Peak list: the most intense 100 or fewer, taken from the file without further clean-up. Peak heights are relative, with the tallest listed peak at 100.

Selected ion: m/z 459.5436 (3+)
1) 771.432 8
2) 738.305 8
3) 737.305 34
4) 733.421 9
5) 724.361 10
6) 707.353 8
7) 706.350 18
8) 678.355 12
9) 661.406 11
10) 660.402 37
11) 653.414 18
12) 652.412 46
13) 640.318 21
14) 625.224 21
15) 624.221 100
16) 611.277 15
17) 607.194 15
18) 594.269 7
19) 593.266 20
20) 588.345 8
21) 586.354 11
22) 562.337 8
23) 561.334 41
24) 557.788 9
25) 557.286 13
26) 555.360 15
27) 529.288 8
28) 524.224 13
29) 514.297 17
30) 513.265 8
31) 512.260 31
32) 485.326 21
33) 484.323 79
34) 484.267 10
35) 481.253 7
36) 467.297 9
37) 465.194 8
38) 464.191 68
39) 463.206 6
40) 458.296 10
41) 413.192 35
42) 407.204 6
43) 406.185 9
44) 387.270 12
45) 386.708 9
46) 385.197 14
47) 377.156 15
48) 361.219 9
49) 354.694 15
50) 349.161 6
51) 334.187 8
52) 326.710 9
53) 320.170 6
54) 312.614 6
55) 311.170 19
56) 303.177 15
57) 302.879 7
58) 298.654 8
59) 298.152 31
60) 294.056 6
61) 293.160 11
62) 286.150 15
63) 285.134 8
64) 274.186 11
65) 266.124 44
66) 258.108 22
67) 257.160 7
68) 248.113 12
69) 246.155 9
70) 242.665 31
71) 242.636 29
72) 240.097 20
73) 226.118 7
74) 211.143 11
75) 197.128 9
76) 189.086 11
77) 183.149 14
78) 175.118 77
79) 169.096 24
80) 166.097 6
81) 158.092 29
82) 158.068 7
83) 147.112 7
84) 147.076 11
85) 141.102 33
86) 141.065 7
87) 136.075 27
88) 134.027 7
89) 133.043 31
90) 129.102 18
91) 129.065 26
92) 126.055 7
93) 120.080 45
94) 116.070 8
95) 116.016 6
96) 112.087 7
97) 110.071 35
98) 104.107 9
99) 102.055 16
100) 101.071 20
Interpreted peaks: 101.071 a2 | 110.071 H immonium | 112.087 R-NH3 immonium | 120.080 F immonium | 129.065 b2 | 133.043 C(cam) immonium | 158.092 y1-NH3 | 175.118 y1 | 248.113 b3-H2O | 266.124 b3 | 286.150 y2-H2O | 312.614 y4(2+) | 385.197 a4 | 413.192 b4 | 464.191 y3 | 465.194 y3 isotope | 484.267 a5 | 512.260 b5 | 513.265 b5 isotope | 607.194 y4-NH3 | 624.221 y4 | 625.224 y4 isotope | 640.318 b6 | 737.305 y5 | 738.305 y5 isotope
Plausible peptides:
1) GAHFVQLC[Carbamidomethyl]C[Carbamidomethyl]Q[Deamidated]R 99%
Elemental formula: C57H89N19O17S2
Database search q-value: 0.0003
Protein's organism: Mus musculus
Stretches of unproven order: G1-A2, C9-Q10

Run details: Species of origin: Mus musculus. The sample: genotype: wild type; treatment: anti-MCCA antibody pull-down. The peptides come from proteins digested with trypsin. How were the spectra acquired? On Q Exactive, using HCD.